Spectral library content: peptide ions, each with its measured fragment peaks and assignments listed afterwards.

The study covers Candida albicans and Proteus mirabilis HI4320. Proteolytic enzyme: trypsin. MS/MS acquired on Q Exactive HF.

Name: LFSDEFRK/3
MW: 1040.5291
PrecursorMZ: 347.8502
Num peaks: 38
120.0807 100 immonium F
129.1026 14 y1-H2O
130.0865 11 y1-NH3
136.0637 4
136.0747 17
143.1178 4
147.1124 14 y1
148.5336 3
157.0612 3
158.0921 5
159.0912 5
162.0906 5
166.0608 5
173.1280 5
175.1188 11
175.2390 3
187.1415 4
201.1229 4
204.1331 7
207.1129 8
233.1644 5 a2
235.1185 32
260.1954 3
267.1148 14
274.1895 3
322.1864 7
372.5065 3
373.2556 3
423.5905 3
450.2823 8 y3
451.2257 5
566.1606 3
579.3274 5 y4
653.2877 10
654.2809 3
694.3489 7 y5
713.1599 3
781.3925 4 y6
Confidence in the match: near certain, 99%

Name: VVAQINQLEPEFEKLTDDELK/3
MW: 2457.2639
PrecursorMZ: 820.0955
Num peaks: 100
120.0806 34 immonium F
129.0655 8
129.1020 31 y1-H2O
130.0861 20 y1-NH3
132.0765 13
136.0754 16
143.1171 8
147.1128 23 y1
166.0492 5
171.1128 9
171.1487 100 a2
175.1194 5
183.0763 17
185.0906 7
196.1437 4
197.1278 17
199.1077 13
199.1438 87 b2
199.1780 6
200.1023 60
214.1552 11
215.1381 8
224.1396 4
225.1217 11
226.0824 20
227.1024 19
228.1340 13
233.0938 8
240.1330 10
242.1487 11
242.1829 5 a3
243.1080 50
243.1332 5
245.0748 5
260.1961 22 y2
261.0880 6
261.2035 4
270.1809 14 b3
283.1444 5
287.2065 15
294.1458 5
299.1707 15 int VAQ
302.7942 7
311.1702 7
313.1852 11 int AQI
327.1651 5
338.1360 5 int EPE-H2O
338.1802 6
339.1654 21
353.1803 5
356.1474 6 int EPE
356.1917 46 int QIN
371.1879 6
371.2328 6 y3-H2O
374.1707 10 int PEF
389.2411 5 y3
398.2395 12 b4
410.2047 4
427.2317 5 int AQIN
450.1967 4
457.2083 5
467.2256 9
468.2047 4
485.2354 8 int NQLE
503.2121 14 int EPEF
504.2660 11 y4
538.2619 4
555.2886 5
560.3041 5
574.2314 5
581.2966 4
619.2938 5 y5
631.3019 11
720.3349 16 y6
726.3723 7
732.3671 8 y12(2+)
744.3891 11 int PEFEKL
815.4036 6
816.4172 4
833.4255 23 y7
855.4146 4
960.4619 4
961.5073 15
1073.5488 4
1075.5155 6
1076.4896 5
1090.5510 10 y9
1091.5321 4 b19-NH3(2+)
1204.5289 6
1205.5209 6
1237.6318 9 y10
1317.6212 6
1428.7104 5
1445.6993 6
1463.7196 41 y12
1465.7096 11
1574.7113 6
1592.7516 4 y13
1593.7539 6 y13 isotope
1705.8730 5
Confidence in the match: near certain, 99%